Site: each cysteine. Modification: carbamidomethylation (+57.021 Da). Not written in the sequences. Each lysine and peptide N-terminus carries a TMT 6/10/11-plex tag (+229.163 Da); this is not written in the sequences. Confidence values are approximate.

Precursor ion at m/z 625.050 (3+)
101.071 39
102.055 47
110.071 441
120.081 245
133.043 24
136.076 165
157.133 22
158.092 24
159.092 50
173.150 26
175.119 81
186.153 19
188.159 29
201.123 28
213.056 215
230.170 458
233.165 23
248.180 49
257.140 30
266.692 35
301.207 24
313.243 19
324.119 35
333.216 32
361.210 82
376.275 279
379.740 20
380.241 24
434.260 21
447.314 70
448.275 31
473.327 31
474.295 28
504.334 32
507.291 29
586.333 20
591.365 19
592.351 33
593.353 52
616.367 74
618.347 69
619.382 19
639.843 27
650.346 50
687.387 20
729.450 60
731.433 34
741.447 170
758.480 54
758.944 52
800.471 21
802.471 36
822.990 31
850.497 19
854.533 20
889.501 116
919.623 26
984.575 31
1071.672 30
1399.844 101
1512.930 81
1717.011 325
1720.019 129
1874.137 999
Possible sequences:
* MLGSLASIIPERK - 99%
Modified residues: only the fixed ones; Chemical formula: C78[13C]8H151N19[15N]2O22S; Backbone bonds with an ion: 9 of 12; Measured neutral mass: 1872.128 Da; Residues the ladder does not order: G3-S4, P10-E11
Labelled peaks: 376.275 y1, 266.692 y2++, 379.740 y4++, 1071.672 y7, 1399.844 y11, 1512.930 y12, 361.210 b1, 474.295 b2, 618.347 b4, 731.433 b5, 802.471 b6, 889.501 b7, 741.447 y4-NH3, 854.533 y5-NH3, 984.575 b8-H2O, 333.216 a1, 102.055 immonium E, 230.170 intact tag

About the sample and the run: The sample material stems from Homo sapiens. Conditions of this sample: material: esophageal biopsy; multiplexed: Barrett's esophagus, paired adjacent normal and non-Barrett's control biopsies. The digest was prepared with trypsin. MS instrument: Q Exactive HF-X. Fragment peaks have been charge-reduced to 1+ wherever their charge could be determined.